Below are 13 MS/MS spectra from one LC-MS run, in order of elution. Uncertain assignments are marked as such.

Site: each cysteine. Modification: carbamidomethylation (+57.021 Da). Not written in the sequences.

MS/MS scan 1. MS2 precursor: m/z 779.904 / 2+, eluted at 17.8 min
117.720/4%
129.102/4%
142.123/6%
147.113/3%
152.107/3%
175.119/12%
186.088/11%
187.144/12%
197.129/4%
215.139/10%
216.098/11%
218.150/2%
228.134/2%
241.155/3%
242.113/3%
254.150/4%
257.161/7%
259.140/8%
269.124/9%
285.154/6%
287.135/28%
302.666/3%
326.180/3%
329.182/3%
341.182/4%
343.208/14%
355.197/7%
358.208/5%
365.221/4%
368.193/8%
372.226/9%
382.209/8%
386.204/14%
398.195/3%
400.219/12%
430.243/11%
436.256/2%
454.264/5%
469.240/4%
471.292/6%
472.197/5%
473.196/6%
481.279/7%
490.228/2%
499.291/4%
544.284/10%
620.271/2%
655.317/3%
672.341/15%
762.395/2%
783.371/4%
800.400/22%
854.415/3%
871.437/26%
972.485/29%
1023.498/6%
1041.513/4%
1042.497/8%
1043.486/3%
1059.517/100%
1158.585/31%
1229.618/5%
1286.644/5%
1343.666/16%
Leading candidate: LTGGAVSTAQQNSPAR via the M+1 peak - 0.99
Monoisotopic mass: 1556.7907 Da
Protein's organism: Echinococcus multilocularis
Precursor neutral mass: 1557.793 Da (M+1 peak)
Order taken from the database: L1-T2, P14-A15
Marked peaks: 175.119 y_1, 186.088 int. GGA, 187.144 a_2, 197.129 b_2-H2O, 215.139 b_2, 216.098 int. TGG, 228.134 int. GAV, 254.150 b_3-H2O, 285.154 int. GGAV, 287.135 int. TGGA, 326.180 y_3-NH3, 329.182 b_4, 343.208 y_3, 372.226 a_5, 382.209 b_5-H2O, 400.219 b_5, 430.243 y_4, 471.292 a_6, 481.279 b_6-H2O, 499.291 b_6, 544.284 y_5, 655.317 y_6-NH3, 672.341 y_6, 783.371 y_7-NH3, 800.400 y_7, 854.415 y_8-NH3, 871.437 y_8, 972.485 y_9, 1041.513 y_10-H2O, 1042.497 y_10-NH3, 1059.517 y_10, 1158.585 y_11, 1229.618 y_12, 1286.644 y_13, 1343.666 y_14

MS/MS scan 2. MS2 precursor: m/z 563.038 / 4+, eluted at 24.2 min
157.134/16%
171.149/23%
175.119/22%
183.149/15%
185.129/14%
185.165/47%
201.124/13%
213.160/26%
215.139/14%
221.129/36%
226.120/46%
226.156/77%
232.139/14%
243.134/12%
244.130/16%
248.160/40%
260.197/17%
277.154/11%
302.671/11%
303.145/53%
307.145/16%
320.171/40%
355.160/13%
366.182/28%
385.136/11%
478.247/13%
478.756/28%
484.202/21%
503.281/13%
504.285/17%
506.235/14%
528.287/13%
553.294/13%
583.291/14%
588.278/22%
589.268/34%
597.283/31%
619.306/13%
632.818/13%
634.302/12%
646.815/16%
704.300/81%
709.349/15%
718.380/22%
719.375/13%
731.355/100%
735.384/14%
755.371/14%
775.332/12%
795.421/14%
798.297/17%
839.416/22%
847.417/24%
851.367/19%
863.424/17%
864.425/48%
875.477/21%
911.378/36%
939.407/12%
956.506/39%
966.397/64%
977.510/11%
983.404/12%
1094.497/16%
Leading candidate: YRPGDDFDKVVPKPQEETK via the M+1 peak - 0.99
Monoisotopic mass: 2247.1172 Da
Protein's organism: Echinococcus multilocularis
Precursor neutral mass: 2248.123 Da (M+1 peak)
Order taken from the database: Y1-R2, P3-D5, P12-K13, Q15-E17, T18-K19
Marked peaks: 226.120 int. PQ, 226.156 int. PK, 244.130 int. DK, 248.160 y_2, 303.145 b_2-NH3, 320.171 b_2, 355.160 int. PQE, 366.182 y_6 2+, 385.136 int. PGDD, 478.756 y_8 2+, 484.202 int. PQEE, 528.287 y_9 2+, 588.278 b_10-H2O 2+, 589.268 b_5, 597.283 b_10 2+, 634.302 y_5, 646.815 b_11 2+, 704.300 b_6, 709.349 int. PKPQEE, 731.355 y_6, 851.367 b_7, 863.424 b_15-NH3 2+, 956.506 y_8, 966.397 b_8, 1094.497 b_9

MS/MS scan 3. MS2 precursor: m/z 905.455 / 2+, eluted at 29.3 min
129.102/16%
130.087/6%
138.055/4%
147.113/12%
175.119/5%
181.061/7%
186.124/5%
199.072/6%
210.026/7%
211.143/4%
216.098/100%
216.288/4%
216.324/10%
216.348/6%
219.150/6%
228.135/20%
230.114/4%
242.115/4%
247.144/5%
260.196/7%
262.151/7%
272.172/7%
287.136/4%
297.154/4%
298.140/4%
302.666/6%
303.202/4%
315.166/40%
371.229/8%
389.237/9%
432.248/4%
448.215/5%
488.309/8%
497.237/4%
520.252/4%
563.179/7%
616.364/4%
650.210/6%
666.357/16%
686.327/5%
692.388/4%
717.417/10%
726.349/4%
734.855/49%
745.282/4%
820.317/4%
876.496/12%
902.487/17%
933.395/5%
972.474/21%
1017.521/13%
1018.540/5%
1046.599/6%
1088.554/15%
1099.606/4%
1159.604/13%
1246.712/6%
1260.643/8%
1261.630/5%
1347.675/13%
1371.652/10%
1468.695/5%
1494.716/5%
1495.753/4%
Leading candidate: LNLPPSNTPANLEGESR via the M+1 peak - 0.60 / LN(+0.98)LPPSNTPANLEGESR - 0.10 / another sequence or form - 0.30
The extra dalton could be deamidation or an isotope peak.
Precursor neutral mass: 1808.895 Da (M+1 peak)
Marked peaks, assuming the first: 175.119 y_1, 228.135 b_2, 262.151 y_2, 448.215 y_4, 497.237 int. PPSNT, 686.327 y_13 2+, 726.349 y_14-NH3 2+, 734.855 y_14 2+, 972.474 y_9, 1371.652 y_13, 1468.695 y_14

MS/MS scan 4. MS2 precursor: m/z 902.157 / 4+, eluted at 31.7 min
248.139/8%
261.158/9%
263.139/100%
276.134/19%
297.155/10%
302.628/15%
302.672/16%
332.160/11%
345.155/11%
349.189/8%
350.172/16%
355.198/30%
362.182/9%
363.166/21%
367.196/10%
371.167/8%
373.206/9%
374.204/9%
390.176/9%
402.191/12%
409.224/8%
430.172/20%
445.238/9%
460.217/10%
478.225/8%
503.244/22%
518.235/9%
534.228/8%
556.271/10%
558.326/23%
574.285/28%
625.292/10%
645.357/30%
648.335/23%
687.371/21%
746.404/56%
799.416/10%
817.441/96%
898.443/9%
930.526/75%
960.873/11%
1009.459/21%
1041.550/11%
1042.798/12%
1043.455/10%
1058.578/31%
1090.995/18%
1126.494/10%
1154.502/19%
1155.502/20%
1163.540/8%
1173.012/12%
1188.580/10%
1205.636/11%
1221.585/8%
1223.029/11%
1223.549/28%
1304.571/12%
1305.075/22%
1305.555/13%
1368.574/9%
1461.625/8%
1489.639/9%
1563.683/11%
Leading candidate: YVSQFGGGAQYTYYHDEDDSNFQLATSGKEPK via the M+3 peak - 0.90
Monoisotopic mass: 3601.5910 Da
Protein's organism: Echinococcus multilocularis
Precursor neutral mass: 3604.599 Da (M+3 peak)
Order taken from the database: Y1-V2, G6-Q10, T12-Y13, H15-N21, G28-K29, E30-K32
Marked peaks: 248.139 int. QF-CO, 263.139 b_2, 276.134 int. QF, 332.160 b_3-H2O, 345.155 int. SQF-H2O, 350.172 b_3, 355.198 y_3-H2O, 363.166 int. SQF, 373.206 y_3, 374.204 int. TSGK, 390.176 int. NFQ, 409.224 y_8 2+, 460.217 b_4-H2O, 478.225 b_4, 558.326 y_5, 625.292 b_5, 645.357 y_6, 746.404 y_7, 799.416 y_8-H2O, 817.441 y_8, 930.526 y_9, 1009.459 y_18 2+, 1041.550 y_10-NH3, 1058.578 y_10, 1090.995 y_19 2+, 1205.636 y_11, 1223.029 y_21 2+, 1304.571 y_22 2+, 1305.075 y_22 2+ isotope, 1489.639 y_27 2+

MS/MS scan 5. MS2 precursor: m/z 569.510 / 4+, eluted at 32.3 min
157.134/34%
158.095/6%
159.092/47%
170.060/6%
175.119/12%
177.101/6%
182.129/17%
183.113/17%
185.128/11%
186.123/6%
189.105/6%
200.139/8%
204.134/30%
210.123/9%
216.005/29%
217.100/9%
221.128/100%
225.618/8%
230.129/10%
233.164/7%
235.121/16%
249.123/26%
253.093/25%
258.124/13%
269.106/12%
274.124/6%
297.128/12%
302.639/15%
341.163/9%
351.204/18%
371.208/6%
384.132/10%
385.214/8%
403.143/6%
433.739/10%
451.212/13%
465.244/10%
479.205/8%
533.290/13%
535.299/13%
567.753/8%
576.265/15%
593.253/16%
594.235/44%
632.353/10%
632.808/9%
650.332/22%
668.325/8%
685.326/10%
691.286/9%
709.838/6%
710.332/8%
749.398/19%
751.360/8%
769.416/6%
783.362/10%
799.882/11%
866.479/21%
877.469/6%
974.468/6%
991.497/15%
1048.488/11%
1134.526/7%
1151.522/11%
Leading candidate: QVMHDPM(+15.99)AMRPFMGYNFGK via the M+2 peak - 0.70 / QVMHDPMAMRPFM(+15.99)GYNFGK via the M+2 peak - 0.10 / QVMHDPMAM(+15.99)RPFMGYNFGK via the M+2 peak - 0.05
Localization is not certain.
Precursor neutral mass: 2274.011 Da (M+2 peak)
Marked peaks, assuming the first: 186.123 y_2-H2O, 200.139 a_2, 204.134 y_2, 210.123 b_2-H2O, 297.128 b_5-H2O 2+, 341.163 b_3-H2O, 351.204 y_3, 384.132 int. MHD, 465.244 y_4, 479.205 b_4-NH3, 593.253 b_5-H2O, 594.235 b_5-NH3, 685.326 y_6, 691.286 b_6-NH3, 709.838 y_12 2+, 751.360 y_13-CH4SO 2+, 783.362 y_13 2+

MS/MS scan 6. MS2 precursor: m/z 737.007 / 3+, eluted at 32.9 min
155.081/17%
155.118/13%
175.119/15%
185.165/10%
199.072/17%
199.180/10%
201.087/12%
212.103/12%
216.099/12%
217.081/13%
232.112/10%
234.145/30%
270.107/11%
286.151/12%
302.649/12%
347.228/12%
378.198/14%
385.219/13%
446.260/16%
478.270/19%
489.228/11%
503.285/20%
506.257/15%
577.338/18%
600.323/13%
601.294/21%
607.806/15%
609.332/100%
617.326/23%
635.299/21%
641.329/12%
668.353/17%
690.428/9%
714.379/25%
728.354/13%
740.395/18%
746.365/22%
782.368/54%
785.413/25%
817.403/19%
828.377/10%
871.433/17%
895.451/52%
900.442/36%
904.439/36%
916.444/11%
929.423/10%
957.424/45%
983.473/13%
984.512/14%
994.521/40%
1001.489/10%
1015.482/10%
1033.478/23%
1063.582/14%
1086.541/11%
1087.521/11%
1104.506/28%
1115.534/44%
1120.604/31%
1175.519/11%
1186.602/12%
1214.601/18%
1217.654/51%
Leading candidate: ERVPWCEFAESAENGPTTK via the M+1 peak - 0.99
Monoisotopic mass: 2206.9953 Da
Protein's organism: Echinococcus multilocularis
Precursor neutral mass: 2207.999 Da (M+1 peak)
Order taken from the database: E1-R2, P4-W5, P16-K19
Marked peaks: 286.151 b_2, 385.219 b_3, 446.260 y_4, 503.285 y_5, 617.326 y_6, 668.353 b_5, 728.354 y_7-H2O, 746.365 y_7, 817.403 y_8, 828.377 b_6, 904.439 y_9, 929.423 a_7, 957.424 b_7, 1015.482 y_10-H2O, 1033.478 y_10, 1104.506 b_8, 1175.519 b_9

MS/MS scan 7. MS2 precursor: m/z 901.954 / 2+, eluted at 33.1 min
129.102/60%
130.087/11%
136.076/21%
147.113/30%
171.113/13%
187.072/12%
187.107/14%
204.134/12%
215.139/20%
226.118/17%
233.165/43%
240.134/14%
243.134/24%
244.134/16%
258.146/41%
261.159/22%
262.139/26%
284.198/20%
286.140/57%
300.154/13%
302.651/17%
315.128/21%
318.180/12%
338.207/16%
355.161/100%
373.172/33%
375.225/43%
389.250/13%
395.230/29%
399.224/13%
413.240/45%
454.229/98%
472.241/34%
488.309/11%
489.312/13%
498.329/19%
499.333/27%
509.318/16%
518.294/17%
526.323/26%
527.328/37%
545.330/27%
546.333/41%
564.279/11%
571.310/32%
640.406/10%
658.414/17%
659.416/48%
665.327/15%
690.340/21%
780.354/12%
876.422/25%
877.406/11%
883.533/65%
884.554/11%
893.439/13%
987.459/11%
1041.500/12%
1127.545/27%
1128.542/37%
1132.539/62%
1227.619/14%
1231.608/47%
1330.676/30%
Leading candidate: FLGEQVSFLDTCKEK via the M+2 peak - 0.90
Monoisotopic mass: 1799.8764 Da
Protein's organism: Echinococcus multilocularis
Precursor neutral mass: 1801.893 Da (M+2 peak)
Order taken from the database: F1-L2, E4-V6, S7-F8, C12-E14
Marked peaks: 129.102 y_1-H2O, 130.087 y_1-NH3, 147.113 y_1, 233.165 a_2, 258.146 y_2-H2O, 261.159 b_2, 318.180 b_3, 564.279 y_4, 665.327 y_5, 780.354 y_6, 893.439 y_7, 1127.545 y_9, 1128.542 y_9 isotope

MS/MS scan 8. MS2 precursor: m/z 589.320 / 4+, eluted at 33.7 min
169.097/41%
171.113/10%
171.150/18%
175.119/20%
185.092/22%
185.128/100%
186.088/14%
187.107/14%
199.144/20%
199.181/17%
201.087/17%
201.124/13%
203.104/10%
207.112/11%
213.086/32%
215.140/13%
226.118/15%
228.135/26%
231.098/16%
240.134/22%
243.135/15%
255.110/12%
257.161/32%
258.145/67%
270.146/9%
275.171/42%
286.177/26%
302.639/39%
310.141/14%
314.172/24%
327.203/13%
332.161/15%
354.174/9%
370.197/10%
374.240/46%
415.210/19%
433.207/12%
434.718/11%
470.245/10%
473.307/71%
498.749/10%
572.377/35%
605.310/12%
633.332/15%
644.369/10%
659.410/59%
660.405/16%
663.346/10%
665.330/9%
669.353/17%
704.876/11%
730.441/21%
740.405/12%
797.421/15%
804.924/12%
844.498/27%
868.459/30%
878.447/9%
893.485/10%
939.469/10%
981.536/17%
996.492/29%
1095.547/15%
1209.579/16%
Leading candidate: ALETPAYTIAHNAGVNASVVVQK via the M+1 peak - 0.90
Monoisotopic mass: 2352.2438 Da
Protein's organism: Echinococcus multilocularis
Precursor neutral mass: 2353.251 Da (M+1 peak)
Order taken from the database: A1-L2, T4-N16, Q22-K23
Marked peaks: 185.128 b_2, 228.135 int. AGV, 257.161 y_2-H2O, 258.145 y_2-NH3, 270.146 int. TPA, 275.171 y_2, 286.177 a_3, 314.172 b_3, 327.203 int. VVQ, 332.161 int. PAY, 374.240 y_3, 433.207 int. TPAY, 473.307 y_4, 572.377 y_5, 659.410 y_6, 730.441 y_7

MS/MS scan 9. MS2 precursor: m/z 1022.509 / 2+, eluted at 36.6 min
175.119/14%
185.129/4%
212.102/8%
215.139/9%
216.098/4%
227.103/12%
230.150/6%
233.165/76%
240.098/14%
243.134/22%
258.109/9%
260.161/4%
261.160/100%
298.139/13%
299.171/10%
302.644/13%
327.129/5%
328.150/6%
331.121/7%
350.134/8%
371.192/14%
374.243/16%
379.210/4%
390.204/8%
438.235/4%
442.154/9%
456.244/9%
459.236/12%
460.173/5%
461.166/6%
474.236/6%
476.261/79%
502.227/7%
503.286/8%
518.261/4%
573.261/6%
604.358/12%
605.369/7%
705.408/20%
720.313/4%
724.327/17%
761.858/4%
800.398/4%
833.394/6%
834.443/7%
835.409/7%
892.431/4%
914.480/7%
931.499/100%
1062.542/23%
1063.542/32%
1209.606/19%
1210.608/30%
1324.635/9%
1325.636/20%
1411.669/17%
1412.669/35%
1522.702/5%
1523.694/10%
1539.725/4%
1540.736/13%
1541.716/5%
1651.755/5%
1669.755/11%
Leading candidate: LFIEQSDFMPETKPGFR via the M+2 peak - 0.99
Monoisotopic mass: 2040.9979 Da
Protein's organism: Echinococcus multilocularis
Precursor neutral mass: 2043.003 Da (M+2 peak)
Order taken from the database: L1-F2, G15-F16
Marked peaks: 175.119 y_1, 215.139 int. IE-CO, 216.098 int. QS, 227.103 int. PE, 230.150 int. TK, 233.165 a_2, 240.098 int. EQ-H2O, 243.134 int. IE, 258.109 int. EQ, 261.160 b_2, 328.150 int. PET, 350.134 int. SDF, 371.192 int. IEQ, 374.243 b_3, 379.210 y_3, 390.204 int. FIE, 456.244 int. PETK, 459.236 y_4-NH3, 476.261 y_4, 503.286 b_4, 518.261 int. FIEQ, 604.358 y_5, 705.408 y_6, 761.858 y_13-NH3 2+, 834.443 y_7, 914.480 y_8-NH3, 931.499 y_8, 1062.542 y_9, 1063.542 y_9 isotope, 1209.606 y_10, 1210.608 y_10 isotope, 1324.635 y_11, 1325.636 y_11 isotope, 1411.669 y_12, 1412.669 y_12 isotope, 1522.702 y_13-NH3, 1523.694 y_13-NH3 isotope, 1539.725 y_13, 1540.736 y_13 isotope, 1651.755 y_14-NH3

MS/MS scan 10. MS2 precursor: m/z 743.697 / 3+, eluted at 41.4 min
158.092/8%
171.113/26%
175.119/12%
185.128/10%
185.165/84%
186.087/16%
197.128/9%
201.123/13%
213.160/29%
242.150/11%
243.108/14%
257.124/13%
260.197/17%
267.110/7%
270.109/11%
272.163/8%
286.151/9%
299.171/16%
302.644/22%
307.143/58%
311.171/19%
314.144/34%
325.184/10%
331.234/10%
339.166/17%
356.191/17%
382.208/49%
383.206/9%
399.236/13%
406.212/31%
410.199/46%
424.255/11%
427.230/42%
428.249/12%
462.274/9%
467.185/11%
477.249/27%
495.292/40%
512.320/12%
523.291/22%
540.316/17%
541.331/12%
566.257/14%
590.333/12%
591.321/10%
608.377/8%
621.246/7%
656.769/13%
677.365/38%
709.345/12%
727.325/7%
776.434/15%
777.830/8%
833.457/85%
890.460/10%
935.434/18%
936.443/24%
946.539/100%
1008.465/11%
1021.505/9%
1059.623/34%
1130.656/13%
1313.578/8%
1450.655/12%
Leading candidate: LVEAEHVHEYMDAIEMALK via the M+1 peak - 0.95
Monoisotopic mass: 2227.0653 Da
Protein's organism: Echinococcus multilocularis
Precursor neutral mass: 2228.069 Da (M+1 peak)
Order taken from the database: L1-V2, E3-Y10, A13-I14, L18-K19
Marked peaks: 185.165 a_2, 213.160 b_2, 260.197 y_2, 331.234 y_3, 462.274 y_4, 591.321 y_5, 727.325 b_12 2+, 890.460 y_8, 935.434 y_16-NH3 2+, 1008.465 y_17 2+, 1021.505 y_9

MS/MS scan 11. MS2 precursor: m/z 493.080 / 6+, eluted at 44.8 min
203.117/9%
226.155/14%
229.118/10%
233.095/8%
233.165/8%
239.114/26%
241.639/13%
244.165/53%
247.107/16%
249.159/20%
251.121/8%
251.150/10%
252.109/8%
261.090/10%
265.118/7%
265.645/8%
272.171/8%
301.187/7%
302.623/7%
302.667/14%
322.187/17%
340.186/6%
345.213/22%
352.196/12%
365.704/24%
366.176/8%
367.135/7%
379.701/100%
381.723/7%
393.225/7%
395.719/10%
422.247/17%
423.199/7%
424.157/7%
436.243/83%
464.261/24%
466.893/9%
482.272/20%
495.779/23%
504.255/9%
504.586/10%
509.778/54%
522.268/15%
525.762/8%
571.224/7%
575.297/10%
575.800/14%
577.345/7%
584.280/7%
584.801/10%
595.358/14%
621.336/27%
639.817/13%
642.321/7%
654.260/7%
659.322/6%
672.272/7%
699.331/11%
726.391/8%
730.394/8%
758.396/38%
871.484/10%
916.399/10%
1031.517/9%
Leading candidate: VEHGVVHLFMEYLDNHGFTMIHTPK via the M+2 peak - 0.98
Monoisotopic mass: 2950.4258 Da
Protein's organism: Echinococcus multilocularis
Precursor neutral mass: 2952.436 Da (M+2 peak)
Order taken from the database: V1-E2, D14-N15, H16-T19, P24-K25
Marked peaks: 226.155 y_2-H2O, 229.118 b_2, 233.095 int. TM, 239.114 int. HT, 241.639 y_4 2+, 244.165 y_2, 251.150 int. HL, 252.109 int. NH, 261.090 int. ME, 340.186 b_9 3+, 345.213 y_3, 352.196 int. IHT, 366.176 b_3, 367.135 int. DNH, 379.701 b_7 2+, 393.225 int. HGVV, 423.199 b_4, 424.157 int. MEY, 436.243 b_8 2+, 464.261 y_4-H2O, 482.272 y_4, 504.255 y_13 3+, 504.586 y_13 3+ isotope, 509.778 b_9 2+, 522.268 b_5, 571.224 int. FMEY, 575.297 b_10 2+, 575.800 y_10-H2O 2+, 577.345 y_5-H2O, 584.801 y_10 2+, 595.358 y_5, 621.336 b_6, 639.817 b_11 2+, 699.331 y_12 2+, 726.391 y_6, 730.394 a_7, 758.396 b_7, 871.484 b_8

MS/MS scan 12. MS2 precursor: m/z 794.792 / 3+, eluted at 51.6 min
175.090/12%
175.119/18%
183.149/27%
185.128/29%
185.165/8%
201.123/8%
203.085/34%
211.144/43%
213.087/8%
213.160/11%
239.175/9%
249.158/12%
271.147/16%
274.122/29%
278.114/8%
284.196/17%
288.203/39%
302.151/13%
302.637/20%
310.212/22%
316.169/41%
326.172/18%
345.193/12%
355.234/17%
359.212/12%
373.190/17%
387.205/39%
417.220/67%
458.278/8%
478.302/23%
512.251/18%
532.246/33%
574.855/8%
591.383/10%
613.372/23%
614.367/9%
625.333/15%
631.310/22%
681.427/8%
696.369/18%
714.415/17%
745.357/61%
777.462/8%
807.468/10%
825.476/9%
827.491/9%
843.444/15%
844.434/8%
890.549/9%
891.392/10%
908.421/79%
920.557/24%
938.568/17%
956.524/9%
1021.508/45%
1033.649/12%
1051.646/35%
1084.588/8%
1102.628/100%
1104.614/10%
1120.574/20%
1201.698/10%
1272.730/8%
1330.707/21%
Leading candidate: LGVGLVAAGSILPLVLYNVDGGQR via the M+1 peak - 0.99
Monoisotopic mass: 2380.3478 Da
Protein's organism: Echinococcus multilocularis
Precursor neutral mass: 2381.354 Da (M+1 peak)
Order taken from the database: L1-A8, G9-S10, P13-L14, G21-Q23
Marked peaks: 175.119 y_1, 284.196 int. LVA, 310.212 int. PLV, 355.234 int. LVAA, 417.220 y_4, 532.246 y_5, 631.310 y_6, 681.427 b_8, 745.357 y_7, 807.468 b_10-H2O, 825.476 b_10, 891.392 y_8-NH3, 908.421 y_8, 920.557 b_11-H2O, 938.568 b_11, 1021.508 y_9, 1033.649 b_12-H2O, 1051.646 b_12, 1120.574 y_10, 1330.707 y_12

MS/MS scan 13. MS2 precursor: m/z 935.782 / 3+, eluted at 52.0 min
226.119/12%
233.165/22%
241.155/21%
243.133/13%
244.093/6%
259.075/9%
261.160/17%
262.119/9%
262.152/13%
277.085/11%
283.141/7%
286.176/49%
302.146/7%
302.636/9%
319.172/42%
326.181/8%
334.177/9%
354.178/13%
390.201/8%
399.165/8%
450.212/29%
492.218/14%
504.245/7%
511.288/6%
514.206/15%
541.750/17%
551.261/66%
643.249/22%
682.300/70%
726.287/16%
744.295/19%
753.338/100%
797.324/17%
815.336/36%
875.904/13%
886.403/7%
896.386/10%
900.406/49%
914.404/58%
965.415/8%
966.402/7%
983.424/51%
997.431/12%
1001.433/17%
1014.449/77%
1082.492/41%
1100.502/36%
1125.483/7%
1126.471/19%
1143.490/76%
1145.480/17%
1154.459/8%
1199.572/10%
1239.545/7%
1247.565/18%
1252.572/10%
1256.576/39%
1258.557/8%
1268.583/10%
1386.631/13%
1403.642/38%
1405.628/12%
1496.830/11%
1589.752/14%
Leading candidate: SVVP(+15.99)GAGACETAVSVFLENFAMTMGSR via the M+1 peak - 0.90
Monoisotopic mass: 2803.2979 Da
Protein's organism: Echinococcus multilocularis
Precursor neutral mass: 2804.324 Da (M+1 peak)
Order taken from the database: S1-V3, P4-V13, S14-V15, S26-R27
Marked peaks: 233.165 int. FL-CO, 243.133 int. LE, 244.093 int. EN, 261.160 int. FL, 262.119 int. NF, 262.152 y_2, 286.176 b_3, 302.146 y_3-NH3, 319.172 y_3, 334.177 int. SVF, 390.201 int. FLE, 450.212 y_4, 504.245 int. FLEN, 551.261 y_5, 682.300 y_6, 753.338 y_7, 900.406 y_8, 997.431 y_9-NH3, 1014.449 y_9, 1125.483 y_10-H2O, 1126.471 y_10-NH3, 1143.490 y_10, 1239.545 y_11-NH3, 1256.576 y_11, 1403.642 y_12, 1589.752 y_14

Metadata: Sample: Echinococcus multilocularis. Sample details: material: metacestode vesicle tissue; method: nanoLC C18, Q Exactive, data-dependent label-free. Digested with trypsin. Tandem mass spectra were obtained by HCD.